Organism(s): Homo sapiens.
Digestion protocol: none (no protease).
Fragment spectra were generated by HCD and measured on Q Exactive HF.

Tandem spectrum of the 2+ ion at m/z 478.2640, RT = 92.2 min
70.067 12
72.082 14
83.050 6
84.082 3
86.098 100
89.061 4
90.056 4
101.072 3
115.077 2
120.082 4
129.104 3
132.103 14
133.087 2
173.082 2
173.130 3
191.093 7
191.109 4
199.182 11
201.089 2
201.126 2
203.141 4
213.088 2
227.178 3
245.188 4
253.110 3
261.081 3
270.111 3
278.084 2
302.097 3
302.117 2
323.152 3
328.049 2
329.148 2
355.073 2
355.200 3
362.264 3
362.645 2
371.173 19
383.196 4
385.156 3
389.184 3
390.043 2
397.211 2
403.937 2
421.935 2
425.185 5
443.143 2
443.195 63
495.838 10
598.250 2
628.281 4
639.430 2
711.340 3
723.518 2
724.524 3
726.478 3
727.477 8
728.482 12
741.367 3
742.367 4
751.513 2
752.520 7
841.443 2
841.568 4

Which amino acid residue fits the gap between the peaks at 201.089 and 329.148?
That is a gap of 128.059, so it matches glutamine (Q) (residue mass 128.059).

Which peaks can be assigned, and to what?
132.103 y1+, 245.188 y2+, 201.089 b2+, 329.148 b3+, 598.250 b6+, 711.340 b7+, 227.178 y2-H2O+, 270.111 internal PDG, 383.196 internal PDGL, 70.067 imm P, 86.098 imm L/I, 101.072 imm Q

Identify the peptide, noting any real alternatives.
1. AEQPDGLIL (confident, 99%)

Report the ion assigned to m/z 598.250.
The ion b6+ accounts for m/z 598.250: the first 6 residues (AEQPDG), charge 1+.

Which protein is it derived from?
Carbamoyl-phosphate synthase [ammonia], mitochondrial (CPS1, P31327), residues 498 to 506.

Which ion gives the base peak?
m/z 86.098 is assigned as imm L/I, that is, the immonium ion of leucine or isoleucine.

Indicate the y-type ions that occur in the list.
y1 and y2.